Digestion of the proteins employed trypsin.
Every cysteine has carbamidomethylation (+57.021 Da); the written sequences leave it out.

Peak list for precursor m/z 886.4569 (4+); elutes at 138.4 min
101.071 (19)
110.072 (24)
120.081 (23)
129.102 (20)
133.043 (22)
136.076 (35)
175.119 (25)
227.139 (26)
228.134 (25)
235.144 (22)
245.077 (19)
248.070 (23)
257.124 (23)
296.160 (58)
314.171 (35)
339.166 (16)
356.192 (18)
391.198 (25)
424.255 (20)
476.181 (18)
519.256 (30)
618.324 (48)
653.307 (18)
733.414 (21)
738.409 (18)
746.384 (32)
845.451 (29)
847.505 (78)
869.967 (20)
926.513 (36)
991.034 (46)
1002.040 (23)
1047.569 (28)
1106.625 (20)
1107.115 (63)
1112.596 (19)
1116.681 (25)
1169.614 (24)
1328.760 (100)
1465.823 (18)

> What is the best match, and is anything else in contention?
YVQQVQVSCLDELEICIHPDGVIPTLTFLR
ID confidence: 99%

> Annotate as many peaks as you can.
175.119  y(1)
847.505  y(7)
424.255  y(7)++
1116.681  y(10)
1328.760  y(12)
1465.823  y(13)
733.414  y(13)++
869.967  y(15)++
926.513  y(16)++
991.034  y(17)++
1047.569  y(18)++
1169.614  y(20)++
391.198  b(3)
519.256  b(4)
618.324  b(5)
746.384  b(6)
845.451  b(7)
235.144  a(2)
228.134  int VQ
245.077  int DE
248.070  int SC
257.124  int QQ
356.192  int VQQ
476.181  int SCLD
101.071  Imm-Q
110.072  Imm-H
120.081  Imm-F
133.043  Imm-C(cam)
136.076  Imm-Y

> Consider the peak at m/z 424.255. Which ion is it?
The annotation at m/z 424.255 is y(7)++, which stands for the last 7 residues (PTLTFLR), charge 2+.

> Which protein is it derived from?
NADH dehydrogenase [ubiquinone] iron-sulfur protein 3, mitochondrial (Ndufs3, Q9DCT2), residues 71 to 100.